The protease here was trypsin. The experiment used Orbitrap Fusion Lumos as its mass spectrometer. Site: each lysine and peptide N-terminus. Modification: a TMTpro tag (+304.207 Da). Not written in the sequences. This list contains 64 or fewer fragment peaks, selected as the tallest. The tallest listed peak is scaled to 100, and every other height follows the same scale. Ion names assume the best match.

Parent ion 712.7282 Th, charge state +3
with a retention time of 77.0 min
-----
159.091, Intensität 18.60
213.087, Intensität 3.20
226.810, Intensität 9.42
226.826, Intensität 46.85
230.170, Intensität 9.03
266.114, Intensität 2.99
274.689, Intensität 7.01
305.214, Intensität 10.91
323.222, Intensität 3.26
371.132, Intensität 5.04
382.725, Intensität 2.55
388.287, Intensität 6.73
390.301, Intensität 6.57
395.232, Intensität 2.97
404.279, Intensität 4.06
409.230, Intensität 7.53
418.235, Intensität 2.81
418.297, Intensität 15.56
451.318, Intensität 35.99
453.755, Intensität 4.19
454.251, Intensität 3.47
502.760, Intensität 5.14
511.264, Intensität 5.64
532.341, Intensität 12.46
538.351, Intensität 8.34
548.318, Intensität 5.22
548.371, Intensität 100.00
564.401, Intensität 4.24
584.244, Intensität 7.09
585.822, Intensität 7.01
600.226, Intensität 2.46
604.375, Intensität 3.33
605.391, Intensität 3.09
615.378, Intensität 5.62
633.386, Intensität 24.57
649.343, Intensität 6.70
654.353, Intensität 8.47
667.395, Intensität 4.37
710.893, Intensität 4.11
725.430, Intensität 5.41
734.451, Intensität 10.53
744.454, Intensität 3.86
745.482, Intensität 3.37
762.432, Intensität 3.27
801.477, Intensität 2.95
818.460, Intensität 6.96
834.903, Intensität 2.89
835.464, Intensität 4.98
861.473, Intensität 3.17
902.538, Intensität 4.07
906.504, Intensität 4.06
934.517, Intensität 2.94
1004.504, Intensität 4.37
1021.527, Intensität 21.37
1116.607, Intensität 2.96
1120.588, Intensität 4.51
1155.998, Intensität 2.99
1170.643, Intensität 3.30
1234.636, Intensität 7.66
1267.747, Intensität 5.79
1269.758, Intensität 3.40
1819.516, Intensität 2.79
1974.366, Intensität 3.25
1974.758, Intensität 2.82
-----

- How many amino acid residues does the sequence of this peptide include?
  Number of residues: 13.

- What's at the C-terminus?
  Residue: lysine (K).

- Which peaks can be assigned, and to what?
    451.318 y1
  548.371 y2
  274.689 y2 2+
  734.451 y3
  902.538 y5
  418.297 b1
  532.341 b2
  633.386 b3
  835.464 b4
  906.504 b5
  1021.527 b6
  1120.588 b7
  1234.636 b8
  615.378 b3-H2O
  1004.504 b6-NH3
  390.301 a1
  605.391 a3
  159.091 W immonium
  305.214 tag ion

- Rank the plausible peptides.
  INTW(+15.99)ADVNPAWPK
Probability: 90%

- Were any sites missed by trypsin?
  No missed cleavages.